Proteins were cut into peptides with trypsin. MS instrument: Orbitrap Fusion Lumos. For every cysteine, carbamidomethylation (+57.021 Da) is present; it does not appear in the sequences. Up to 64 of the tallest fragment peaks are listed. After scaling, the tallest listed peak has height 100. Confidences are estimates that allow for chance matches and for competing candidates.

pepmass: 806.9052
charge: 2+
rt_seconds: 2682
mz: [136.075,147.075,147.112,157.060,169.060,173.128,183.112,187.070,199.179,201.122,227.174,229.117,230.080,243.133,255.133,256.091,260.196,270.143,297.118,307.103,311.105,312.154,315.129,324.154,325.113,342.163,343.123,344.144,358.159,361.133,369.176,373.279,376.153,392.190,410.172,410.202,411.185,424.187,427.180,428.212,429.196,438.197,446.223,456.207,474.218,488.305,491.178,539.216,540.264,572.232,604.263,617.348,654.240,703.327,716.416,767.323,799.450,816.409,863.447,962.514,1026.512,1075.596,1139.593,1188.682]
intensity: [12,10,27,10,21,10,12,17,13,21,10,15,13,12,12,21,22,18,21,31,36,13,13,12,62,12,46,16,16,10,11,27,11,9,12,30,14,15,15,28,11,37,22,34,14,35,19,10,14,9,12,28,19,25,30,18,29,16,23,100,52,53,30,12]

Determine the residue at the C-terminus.
Lysine, symbol K.

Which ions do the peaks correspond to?
147.112: y1 +K, 260.196: y2 +I, 373.279: y3 +L, 488.305: y4 +D, 617.348: y5 +E, 716.416: y6 +V, 863.447: y7 +M[+15.9949], 1026.512: y8 +Y, 1139.593: y9 +I, 187.070: b2 +EG, 361.133: b4 +SS, 474.218: b5 +L, 799.450: y7-CH4SO, 962.514: y8-CH4SO, 1075.596: y9-CH4SO, 1188.682: y10-CH4SO, 169.060: b2-H2O, 256.091: b3-H2O, 343.123: b4-H2O, 456.207: b5-H2O, 446.223: a5, 344.144: int(VED), 358.159: int(EDL), 376.153: int(M[+15.9949]VE), 410.172: int(YM[+15.9949]V), 424.187: int(IYM[+15.9949]), 491.178: int(M[+15.9949]VED), 539.216: int(YM[+15.9949]VE), 136.075: imm. Y

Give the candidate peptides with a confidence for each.
EGSSLIYM[+15.9949]VEDLIK (prob. 0.99)

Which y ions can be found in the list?
y1, y2, y3, y4, y5, y6, y7, y8 and y9.

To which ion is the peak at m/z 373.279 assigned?
The identity of the m/z 373.279 peak is y3: the last 3 residues (LIK), charge 1+.